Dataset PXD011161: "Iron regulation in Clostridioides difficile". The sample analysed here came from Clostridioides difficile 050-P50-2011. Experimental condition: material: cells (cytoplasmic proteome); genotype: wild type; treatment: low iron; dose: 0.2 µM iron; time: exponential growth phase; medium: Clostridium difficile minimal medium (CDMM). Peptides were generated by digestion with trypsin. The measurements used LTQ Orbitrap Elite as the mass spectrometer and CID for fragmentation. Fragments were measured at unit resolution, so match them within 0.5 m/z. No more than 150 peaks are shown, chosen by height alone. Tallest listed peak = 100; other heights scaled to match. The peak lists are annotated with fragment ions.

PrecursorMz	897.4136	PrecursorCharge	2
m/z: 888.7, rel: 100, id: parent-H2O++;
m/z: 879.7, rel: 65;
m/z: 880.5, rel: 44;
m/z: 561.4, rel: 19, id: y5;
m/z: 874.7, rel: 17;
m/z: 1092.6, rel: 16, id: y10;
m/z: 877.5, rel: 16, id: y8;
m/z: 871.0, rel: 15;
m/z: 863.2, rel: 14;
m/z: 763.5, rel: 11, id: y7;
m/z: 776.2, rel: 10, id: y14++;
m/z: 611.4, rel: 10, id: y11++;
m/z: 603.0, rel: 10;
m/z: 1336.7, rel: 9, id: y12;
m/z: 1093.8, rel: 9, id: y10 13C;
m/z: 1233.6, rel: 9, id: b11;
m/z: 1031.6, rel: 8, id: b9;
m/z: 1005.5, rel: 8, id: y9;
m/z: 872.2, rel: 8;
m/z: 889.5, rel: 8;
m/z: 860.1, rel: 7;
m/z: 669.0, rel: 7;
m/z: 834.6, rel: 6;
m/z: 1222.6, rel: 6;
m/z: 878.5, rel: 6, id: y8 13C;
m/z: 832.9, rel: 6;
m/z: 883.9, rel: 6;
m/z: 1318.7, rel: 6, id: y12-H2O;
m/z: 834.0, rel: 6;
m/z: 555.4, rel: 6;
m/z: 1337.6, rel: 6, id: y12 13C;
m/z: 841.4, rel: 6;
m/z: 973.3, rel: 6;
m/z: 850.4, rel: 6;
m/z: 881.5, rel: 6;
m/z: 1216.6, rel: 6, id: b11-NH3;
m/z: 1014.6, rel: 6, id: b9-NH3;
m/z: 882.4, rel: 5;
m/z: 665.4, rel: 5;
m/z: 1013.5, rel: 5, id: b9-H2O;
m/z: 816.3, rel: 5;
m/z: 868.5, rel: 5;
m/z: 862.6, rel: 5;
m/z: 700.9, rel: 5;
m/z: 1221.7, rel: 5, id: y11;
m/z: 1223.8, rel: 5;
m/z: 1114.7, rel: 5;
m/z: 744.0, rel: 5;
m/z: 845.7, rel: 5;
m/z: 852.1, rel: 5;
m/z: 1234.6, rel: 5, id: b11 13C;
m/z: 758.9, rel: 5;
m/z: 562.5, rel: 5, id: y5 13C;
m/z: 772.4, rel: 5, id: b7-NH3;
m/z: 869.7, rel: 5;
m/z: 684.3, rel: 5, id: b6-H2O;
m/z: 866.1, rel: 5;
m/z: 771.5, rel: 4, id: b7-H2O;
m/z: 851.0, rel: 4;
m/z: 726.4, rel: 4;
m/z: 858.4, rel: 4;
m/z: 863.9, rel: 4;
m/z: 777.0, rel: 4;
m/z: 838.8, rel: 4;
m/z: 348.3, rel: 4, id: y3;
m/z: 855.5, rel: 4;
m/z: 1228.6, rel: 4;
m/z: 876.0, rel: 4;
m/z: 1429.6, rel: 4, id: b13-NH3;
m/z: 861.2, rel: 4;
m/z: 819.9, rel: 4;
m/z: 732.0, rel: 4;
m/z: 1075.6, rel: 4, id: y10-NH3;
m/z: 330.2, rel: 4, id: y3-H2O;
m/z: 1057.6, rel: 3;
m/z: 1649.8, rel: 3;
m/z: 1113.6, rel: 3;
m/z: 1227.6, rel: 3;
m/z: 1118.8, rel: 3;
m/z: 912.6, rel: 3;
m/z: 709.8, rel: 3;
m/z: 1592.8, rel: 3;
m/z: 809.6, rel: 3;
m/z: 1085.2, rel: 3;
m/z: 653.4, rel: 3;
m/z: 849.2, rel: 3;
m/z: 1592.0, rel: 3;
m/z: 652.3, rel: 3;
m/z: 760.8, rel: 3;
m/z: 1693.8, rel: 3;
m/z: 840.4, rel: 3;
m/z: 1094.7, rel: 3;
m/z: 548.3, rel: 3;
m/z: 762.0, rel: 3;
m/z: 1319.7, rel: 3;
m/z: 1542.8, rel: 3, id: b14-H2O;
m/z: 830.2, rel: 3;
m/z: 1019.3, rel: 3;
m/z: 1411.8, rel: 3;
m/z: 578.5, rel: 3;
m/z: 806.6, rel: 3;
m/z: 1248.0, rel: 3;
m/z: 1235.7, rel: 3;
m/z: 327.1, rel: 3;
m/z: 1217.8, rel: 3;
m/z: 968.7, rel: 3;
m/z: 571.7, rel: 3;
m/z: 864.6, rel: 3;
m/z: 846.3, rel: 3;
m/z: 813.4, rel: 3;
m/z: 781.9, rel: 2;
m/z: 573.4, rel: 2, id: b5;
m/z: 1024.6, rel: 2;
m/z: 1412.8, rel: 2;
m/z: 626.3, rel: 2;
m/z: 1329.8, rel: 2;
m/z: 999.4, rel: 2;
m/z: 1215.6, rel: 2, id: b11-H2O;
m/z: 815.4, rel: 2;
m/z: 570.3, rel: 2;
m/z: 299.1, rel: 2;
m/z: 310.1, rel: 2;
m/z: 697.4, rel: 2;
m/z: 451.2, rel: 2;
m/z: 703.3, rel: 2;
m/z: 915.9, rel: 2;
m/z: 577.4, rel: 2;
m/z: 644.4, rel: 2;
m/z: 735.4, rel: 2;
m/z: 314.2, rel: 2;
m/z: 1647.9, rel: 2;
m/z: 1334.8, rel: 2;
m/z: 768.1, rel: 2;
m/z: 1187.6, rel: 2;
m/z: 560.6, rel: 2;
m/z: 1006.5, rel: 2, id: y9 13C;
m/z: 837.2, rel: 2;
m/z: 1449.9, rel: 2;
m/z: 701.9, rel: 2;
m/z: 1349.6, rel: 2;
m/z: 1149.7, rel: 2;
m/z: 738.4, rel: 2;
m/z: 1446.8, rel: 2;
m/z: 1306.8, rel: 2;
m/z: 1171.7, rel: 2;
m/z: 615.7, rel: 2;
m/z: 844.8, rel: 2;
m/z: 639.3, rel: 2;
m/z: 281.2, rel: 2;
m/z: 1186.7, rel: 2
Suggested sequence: ENTLDESKNSDNVNSK - almost certain, 99%
Mods: none; Formula: C70H116N22O33; Theoretical neutral mass: 1792.8075 Da; Share of listed intensity explained: 36%; Bond coverage: 9 of 15; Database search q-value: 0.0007